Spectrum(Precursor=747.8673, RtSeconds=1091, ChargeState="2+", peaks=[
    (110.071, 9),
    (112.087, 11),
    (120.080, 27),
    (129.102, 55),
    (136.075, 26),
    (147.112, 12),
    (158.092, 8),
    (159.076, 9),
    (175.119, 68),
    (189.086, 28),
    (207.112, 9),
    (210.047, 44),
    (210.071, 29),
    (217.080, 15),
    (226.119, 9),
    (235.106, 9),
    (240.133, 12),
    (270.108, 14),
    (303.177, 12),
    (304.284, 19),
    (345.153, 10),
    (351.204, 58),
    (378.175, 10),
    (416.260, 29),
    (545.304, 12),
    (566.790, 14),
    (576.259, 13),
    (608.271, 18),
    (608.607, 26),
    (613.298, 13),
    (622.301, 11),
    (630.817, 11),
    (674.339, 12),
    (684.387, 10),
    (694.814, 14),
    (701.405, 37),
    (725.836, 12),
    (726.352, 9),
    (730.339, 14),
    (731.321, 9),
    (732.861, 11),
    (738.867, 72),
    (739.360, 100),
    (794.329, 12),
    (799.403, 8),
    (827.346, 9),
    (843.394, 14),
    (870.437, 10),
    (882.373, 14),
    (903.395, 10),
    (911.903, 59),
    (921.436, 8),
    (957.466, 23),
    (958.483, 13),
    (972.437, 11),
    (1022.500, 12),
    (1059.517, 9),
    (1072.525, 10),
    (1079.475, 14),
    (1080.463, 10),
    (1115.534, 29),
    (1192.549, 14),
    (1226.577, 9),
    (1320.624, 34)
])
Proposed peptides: {"FSQGTSADREIQR": "99%"}
Elemental formula: C61H99N21O23; Calculated mass: 1493.7223 Da; Share of listed intensity explained: 51%; From protein: 26S proteasome regulatory subunit (TGGT1_228210, A0A125YUA9); Stretches of unproven order: G4-S6, A7-D8
Annotation:
* 112.087 = imm R-NH3
* 120.080 = imm F
* 158.092 = y1-NH3
* 159.076 = internal GT
* 175.119 = y1
* 189.086 = internal TS
* 207.112 = a2
* 235.106 = b2
* 303.177 = y2
* 345.153 = b3-H2O
* 416.260 = y3
* 545.304 = y4
* 566.790 = y10++
* 608.271 = b6
* 622.301 = y11-NH3++
* 630.817 = y11++
* 674.339 = y12++
* 701.405 = y5
* 738.867 = p-H2O++
* 739.360 = p-NH3++
* 794.329 = b8
* 799.403 = y6-NH3
* 870.437 = y7-NH3
* 957.466 = y8-NH3
* 1079.475 = b10
* 1115.534 = y10-NH3
* 1192.549 = b11
* 1320.624 = b12

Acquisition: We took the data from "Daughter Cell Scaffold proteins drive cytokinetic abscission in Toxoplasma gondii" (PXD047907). Taxon: Toxoplasma gondii GT1. Sample conditions: material: tachyzoites. Protein digestion was performed with trypsin. Which instrument? Q Exactive.